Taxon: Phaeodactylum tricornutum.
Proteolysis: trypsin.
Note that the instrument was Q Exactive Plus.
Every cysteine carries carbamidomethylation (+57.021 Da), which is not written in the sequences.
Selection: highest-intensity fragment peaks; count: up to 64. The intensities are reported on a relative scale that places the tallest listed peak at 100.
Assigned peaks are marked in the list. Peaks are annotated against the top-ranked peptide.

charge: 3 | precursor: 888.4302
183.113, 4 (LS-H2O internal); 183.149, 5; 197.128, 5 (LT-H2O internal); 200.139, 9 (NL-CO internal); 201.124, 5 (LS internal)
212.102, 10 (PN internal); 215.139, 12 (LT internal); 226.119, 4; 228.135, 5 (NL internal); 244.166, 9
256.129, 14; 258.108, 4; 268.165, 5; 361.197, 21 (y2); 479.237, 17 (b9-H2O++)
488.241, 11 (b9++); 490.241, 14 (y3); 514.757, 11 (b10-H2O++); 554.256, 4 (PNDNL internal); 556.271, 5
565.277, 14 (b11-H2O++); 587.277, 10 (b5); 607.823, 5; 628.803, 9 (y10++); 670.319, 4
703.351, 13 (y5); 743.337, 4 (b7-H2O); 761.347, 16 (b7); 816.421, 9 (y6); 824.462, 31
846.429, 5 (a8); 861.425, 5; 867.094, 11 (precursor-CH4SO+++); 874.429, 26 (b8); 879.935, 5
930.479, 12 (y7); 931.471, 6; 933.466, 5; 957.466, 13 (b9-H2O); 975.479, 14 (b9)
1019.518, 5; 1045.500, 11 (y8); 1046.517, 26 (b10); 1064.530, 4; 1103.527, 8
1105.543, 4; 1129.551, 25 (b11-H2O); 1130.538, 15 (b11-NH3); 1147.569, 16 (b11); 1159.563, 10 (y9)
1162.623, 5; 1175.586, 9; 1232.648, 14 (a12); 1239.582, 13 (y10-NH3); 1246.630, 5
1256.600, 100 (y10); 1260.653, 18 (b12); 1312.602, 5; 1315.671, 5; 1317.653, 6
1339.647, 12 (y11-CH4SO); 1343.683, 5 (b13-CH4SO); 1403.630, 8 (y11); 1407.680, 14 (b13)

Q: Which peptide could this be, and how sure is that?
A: RLSDDSSLTATLM[+15.9949]PNDNLNVEWR - 0.99